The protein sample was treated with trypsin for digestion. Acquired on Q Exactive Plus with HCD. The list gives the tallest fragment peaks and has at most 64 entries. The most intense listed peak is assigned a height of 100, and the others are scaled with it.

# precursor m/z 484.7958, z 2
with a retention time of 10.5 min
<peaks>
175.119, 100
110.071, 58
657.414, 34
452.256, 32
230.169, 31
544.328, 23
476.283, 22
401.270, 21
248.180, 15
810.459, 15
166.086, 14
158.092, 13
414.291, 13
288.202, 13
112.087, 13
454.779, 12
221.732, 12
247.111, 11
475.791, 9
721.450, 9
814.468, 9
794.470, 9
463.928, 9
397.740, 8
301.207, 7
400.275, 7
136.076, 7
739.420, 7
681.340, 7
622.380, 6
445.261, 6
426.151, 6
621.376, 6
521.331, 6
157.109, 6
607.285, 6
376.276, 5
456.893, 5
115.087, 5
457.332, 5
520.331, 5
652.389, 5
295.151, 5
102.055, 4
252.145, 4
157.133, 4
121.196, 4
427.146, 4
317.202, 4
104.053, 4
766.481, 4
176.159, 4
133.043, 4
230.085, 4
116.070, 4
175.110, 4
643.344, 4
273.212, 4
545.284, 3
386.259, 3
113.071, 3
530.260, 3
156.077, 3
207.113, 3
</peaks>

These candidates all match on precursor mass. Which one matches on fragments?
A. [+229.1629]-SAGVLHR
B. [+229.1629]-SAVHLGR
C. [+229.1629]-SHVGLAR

It's A: [+229.1629]-SAGVLHR.

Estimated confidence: probable, 90%
Identified fragments:
175.119	y1 +R
652.389	y6
317.202	b1 +[+229.1629]-S
445.261	b3 +AG
544.328	b4 +V
657.414	b5 +L
794.470	b6 +H
397.740	b6^2
157.109	y1-18
158.092	y1-17
295.151	y2-17
766.481	a6
475.791	precursor-18^2
476.283	precursor-17^2
110.071	immonium H
112.087	immonium R-17
230.169	cleaved tag